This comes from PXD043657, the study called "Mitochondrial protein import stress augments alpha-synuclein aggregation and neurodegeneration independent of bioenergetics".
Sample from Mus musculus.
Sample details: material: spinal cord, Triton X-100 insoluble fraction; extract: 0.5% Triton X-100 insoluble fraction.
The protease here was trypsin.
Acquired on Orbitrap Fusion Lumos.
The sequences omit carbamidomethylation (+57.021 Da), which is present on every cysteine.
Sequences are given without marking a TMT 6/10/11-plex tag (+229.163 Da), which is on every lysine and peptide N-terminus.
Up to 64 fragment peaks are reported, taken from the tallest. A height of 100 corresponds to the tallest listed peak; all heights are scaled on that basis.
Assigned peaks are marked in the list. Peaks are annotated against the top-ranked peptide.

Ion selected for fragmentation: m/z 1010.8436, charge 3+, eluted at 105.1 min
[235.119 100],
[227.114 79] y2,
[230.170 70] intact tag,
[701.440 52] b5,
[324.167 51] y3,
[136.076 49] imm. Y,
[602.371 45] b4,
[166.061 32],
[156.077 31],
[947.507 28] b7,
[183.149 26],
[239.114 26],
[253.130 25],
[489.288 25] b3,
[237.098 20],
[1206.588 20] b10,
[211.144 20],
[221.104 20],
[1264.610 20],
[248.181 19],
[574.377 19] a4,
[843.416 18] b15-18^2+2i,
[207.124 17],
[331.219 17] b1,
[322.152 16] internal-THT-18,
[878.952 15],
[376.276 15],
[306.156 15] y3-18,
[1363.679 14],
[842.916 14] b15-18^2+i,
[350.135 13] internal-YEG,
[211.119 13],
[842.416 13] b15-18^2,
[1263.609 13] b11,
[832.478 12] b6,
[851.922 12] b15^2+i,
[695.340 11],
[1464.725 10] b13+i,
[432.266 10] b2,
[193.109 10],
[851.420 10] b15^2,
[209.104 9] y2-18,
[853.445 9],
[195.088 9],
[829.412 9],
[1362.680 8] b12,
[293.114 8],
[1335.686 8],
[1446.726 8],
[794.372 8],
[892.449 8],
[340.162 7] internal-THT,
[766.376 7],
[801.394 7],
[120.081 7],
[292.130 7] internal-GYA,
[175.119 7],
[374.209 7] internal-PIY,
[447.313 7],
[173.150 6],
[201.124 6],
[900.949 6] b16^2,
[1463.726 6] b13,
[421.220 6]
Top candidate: TTGIVMDSGDGVTHTVPIYEGYALPHA (confidence 99%)
PTMs: only the fixed ones
Molecular formula: C132[13C]4H209N32[15N]O43S
Explained intensity: 54%
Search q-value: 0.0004
Peptide ends: one end was not made by the enzyme